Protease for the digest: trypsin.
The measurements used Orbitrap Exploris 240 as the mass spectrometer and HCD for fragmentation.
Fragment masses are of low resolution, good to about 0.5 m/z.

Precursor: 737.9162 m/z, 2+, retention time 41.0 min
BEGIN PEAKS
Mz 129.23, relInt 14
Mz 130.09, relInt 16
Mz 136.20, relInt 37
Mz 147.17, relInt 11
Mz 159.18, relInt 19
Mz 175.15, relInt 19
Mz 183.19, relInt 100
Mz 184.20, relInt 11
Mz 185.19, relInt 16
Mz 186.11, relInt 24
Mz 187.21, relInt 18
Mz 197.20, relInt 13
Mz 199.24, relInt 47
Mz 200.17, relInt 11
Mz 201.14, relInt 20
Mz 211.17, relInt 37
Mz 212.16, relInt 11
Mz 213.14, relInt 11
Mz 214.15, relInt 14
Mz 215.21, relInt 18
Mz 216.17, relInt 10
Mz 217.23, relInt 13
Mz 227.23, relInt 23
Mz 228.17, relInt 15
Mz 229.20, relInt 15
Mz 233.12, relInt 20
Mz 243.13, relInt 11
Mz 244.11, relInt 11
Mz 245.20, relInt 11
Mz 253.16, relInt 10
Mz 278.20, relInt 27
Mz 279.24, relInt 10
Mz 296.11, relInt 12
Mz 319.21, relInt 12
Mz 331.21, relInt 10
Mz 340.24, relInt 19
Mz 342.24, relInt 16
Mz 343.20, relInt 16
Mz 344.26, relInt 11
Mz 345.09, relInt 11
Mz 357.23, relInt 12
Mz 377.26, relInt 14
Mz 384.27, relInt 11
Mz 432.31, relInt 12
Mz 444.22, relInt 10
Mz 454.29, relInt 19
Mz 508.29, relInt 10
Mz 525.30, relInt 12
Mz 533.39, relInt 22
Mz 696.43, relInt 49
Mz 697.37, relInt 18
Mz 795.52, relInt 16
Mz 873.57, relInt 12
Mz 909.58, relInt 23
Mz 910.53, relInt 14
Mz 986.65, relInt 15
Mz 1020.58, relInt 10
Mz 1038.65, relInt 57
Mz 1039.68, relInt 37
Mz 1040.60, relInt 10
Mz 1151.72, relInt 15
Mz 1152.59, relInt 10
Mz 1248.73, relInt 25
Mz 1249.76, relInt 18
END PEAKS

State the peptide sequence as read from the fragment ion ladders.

The precursor's neutral mass is 1473.818 Da, given m/z 737.9162 and charge 2+.

The y-ion series, read from the C-terminus, with a start of 19.018 (water plus a proton):
y1 175.15: +156.13 = R
y3 319.21: +144.06 = a gap that could be G + S
y4 432.31: +113.10 = L/I
y5 533.39: +101.08 = T
y6 696.43: +163.04 = Y
y7 795.52: +99.09 = V
y8 909.58: +114.06 = N
y9 1038.65: +129.07 = E
y10 1151.72: +113.07 = L/I
y11 1248.73: +97.01 = P
Delta mass, final y ion to intact peptide (MH+): 226.10 = a gap that could be E + P, or L/I + L/I

The steps fix (226.10 Da)PLENVYTL(144.06 Da)R, where a mass stands for residues that they leave open. Mass does not tell L from I, so L stands for either.

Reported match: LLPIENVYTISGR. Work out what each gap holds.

226.10 = LL (calculated 226.168)
144.06 = SG (calculated 144.053)
The whole peptide comes to 1473.819 Da, against 1473.818 measured.

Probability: 0.99
Peak labels: y_9 at 1038.65, y_6 at 696.43, a_2 at 199.24, Imm-Y at 136.20, y_9+i at 1039.68, y_11 at 1248.73, b_2 at 227.23, y_8 at 909.58, y_5 at 533.39, y_1 at 175.15, y_2-17 at 215.21, y_6+i at 697.37, y_11+i at 1249.76, y_7 at 795.52, y_10 at 1151.72, y_8+i at 910.53, y_2-18 at 214.15, y_4 at 432.31, y_3 at 319.21, y_9-18 at 1020.58, y_10+i at 1152.59